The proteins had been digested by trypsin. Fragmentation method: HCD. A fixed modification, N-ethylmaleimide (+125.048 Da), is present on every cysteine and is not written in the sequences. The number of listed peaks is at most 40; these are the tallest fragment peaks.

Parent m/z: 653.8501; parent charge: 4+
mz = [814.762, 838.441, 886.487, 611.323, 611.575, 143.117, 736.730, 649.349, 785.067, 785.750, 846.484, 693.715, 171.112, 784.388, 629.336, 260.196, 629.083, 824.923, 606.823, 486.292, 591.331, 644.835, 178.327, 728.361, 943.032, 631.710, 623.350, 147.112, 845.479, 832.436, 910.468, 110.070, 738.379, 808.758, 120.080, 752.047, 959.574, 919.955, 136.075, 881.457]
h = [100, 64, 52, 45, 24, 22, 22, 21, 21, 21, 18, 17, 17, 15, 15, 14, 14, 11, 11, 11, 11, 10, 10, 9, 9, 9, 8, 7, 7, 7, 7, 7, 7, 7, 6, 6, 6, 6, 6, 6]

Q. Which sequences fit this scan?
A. VASFEGHIPQRPLTDLLDHPELK, probability 0.99

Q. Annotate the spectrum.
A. 110.07 -> immonium H, 120.08 -> immonium F, 143.12 -> a2, 147.11 -> y1, 171.11 -> b2, 260.20 -> y2, 486.29 -> y4, 591.33 -> y15^3, 611.32 -> y21^4, 611.58 -> y21^4+i, 623.35 -> y5, 629.08 -> y22^4, 629.34 -> y22^4+i, 649.35 -> precursor-H2O^4, 693.72 -> y18^3, 736.73 -> y19^3, 738.38 -> y6, 785.07 -> b21^3, 785.75 -> y20^3, 814.76 -> y21^3, 824.92 -> b15^2, 838.44 -> y22^3, 881.46 -> b16^2, 886.49 -> y15^2, 943.03 -> y16^2